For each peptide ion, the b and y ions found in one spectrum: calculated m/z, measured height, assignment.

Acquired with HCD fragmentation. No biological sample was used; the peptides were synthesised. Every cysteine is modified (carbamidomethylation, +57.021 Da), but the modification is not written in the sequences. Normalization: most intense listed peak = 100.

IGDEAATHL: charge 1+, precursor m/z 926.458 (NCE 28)
  269.161:100 y_2
  370.208:77 y_3
  441.246:29 y_4
  512.283:23 y_5
  641.325:42 y_6
  658.304:30 b_7
  795.363:67 b_8
  813.374:32 y_8

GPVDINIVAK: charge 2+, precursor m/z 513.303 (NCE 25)
  147.113:9 y_1
  155.081:100 b_2
  218.150:21 y_2
  254.150:43 b_3
  317.218:14 y_3
  369.177:24 b_4
  430.302:5 y_4
  436.266:5 y_8++
  482.261:8 b_5
  484.792:46 y_9++
  544.345:25 y_5
  596.304:1 b_6
  657.429:25 y_6
  709.388:3 b_7
  772.456:97 y_7
  808.456:3 b_8
  871.525:46 y_8
  879.493:1 b_9

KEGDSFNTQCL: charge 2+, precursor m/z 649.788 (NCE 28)
  132.102:7 y_1
  258.145:2 b_2
  292.133:100 y_2
  315.166:2 b_3
  389.672:3 b_7++
  420.191:7 y_3
  430.193:7 b_4
  440.196:12 b_8++
  504.225:11 b_9++
  517.225:5 b_5
  521.239:4 y_4
  584.240:19 b_10++
  635.282:2 y_5
  664.294:15 b_6
  778.337:22 b_7
  782.350:1 y_6
  879.384:17 b_8
  1007.443:51 b_9
  1167.474:5 b_10

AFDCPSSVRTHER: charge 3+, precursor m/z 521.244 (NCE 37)
  175.119:26 y_1
  219.113:16 b_2
  304.162:2 y_2
  334.140:6 b_3
  441.220:2 y_3
  442.738:2 y_7++
  486.254:8 y_8++
  534.781:64 y_9++
  542.268:6 y_4
  614.796:100 y_10++
  672.310:72 y_11++
  745.844:7 y_12++

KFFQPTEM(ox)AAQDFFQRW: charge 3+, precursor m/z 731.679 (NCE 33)
  205.097:74 y_1
  245.132:2 y_3++
  276.171:10 b_2
  318.666:4 y_4++
  361.198:62 y_2
  375.203:7 b_6++
  392.200:6 y_5++
  423.239:13 b_3
  439.724:8 b_7++
  449.714:2 y_6++
  489.257:88 y_3
  513.242:25 b_8++
  513.743:18 y_7++
  548.760:15 b_9++
  549.262:11 y_8++
  551.298:51 b_4
  584.279:6 b_10++
  636.325:100 y_4
  648.350:7 b_5
  749.398:13 b_6
  783.394:87 y_5
  821.870:9 y_13++
  878.441:42 b_7
  898.421:98 y_6
  1025.476:11 b_8
  1026.479:73 y_7
  1096.513:12 b_9
  1097.516:21 y_8
  1167.550:9 b_10
  1168.553:13 y_9

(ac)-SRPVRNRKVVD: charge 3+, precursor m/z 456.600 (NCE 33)
  134.045:29 y_1
  233.113:32 y_2
  286.151:35 b_2
  319.690:22 b_5++
  365.714:2 y_6++
  376.712:6 b_6++
  443.764:4 y_7++
  454.762:41 b_7++
  460.277:9 y_4
  482.272:7 b_4
  493.299:4 y_8++
  518.810:10 b_8++
  541.825:100 y_9++
  568.344:18 b_9++
  616.378:4 y_5
  730.421:7 y_6
  752.416:1 b_6

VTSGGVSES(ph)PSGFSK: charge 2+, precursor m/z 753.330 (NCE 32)
  147.113:13 y_1
  201.123:43 b_2
  234.145:29 y_2
  381.213:10 y_3
  402.198:26 b_5
  438.235:24 y_4
  501.267:7 b_6
  503.200:6 y_9++
  525.267:5 y_5
  552.734:4 y_10++
  609.756:4 y_12++
  622.320:100 y_6
  653.272:5 y_13++
  789.318:24 y_7
  918.360:8 y_8
  1005.392:86 y_9
  1104.461:12 y_10
  1161.482:13 y_11
  1218.504:20 y_12
  1305.536:36 y_13

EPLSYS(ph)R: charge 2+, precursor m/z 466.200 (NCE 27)
  175.119:24 y_1
  227.103:5 b_2
  342.117:24 y_2
  353.152:16 y_5++
  401.678:6 y_6++
  505.181:15 y_3
  592.213:100 y_4
  705.297:45 y_5

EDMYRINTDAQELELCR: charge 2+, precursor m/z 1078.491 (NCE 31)
  175.119:7 y_1
  448.234:7 y_3
  690.360:7 y_5
  956.456:100 y_15++
  1013.970:13 y_16++
  1018.499:40 y_8
  1138.483:27 b_9